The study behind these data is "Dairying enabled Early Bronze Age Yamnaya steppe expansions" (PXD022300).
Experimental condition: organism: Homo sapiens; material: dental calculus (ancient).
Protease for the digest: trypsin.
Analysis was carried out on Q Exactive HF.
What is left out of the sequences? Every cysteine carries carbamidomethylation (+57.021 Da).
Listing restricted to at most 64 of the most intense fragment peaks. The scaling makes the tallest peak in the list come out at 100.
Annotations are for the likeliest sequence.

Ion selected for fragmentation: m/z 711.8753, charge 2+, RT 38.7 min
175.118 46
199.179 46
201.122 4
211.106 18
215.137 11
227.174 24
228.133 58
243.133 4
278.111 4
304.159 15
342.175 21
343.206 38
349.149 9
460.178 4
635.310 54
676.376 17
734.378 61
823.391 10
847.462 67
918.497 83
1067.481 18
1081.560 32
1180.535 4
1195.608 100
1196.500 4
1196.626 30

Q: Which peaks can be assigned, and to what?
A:
y1 175.118
y3 343.206
y5 635.310
y6 734.378
y7 847.462
y8 918.497
y9 1081.560
y10 1195.608
b2 228.133
b3 342.175
b2-NH3 211.106
internal NY 278.111
internal NYA 349.149

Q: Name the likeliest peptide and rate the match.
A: VQNYALVYEPAR, 99%

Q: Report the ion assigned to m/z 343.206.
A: m/z 343.206 = y3; the last 3 residues (PAR), charge 1+.

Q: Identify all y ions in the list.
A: y1, y3, y5, y6, y7, y8, y9 and y10.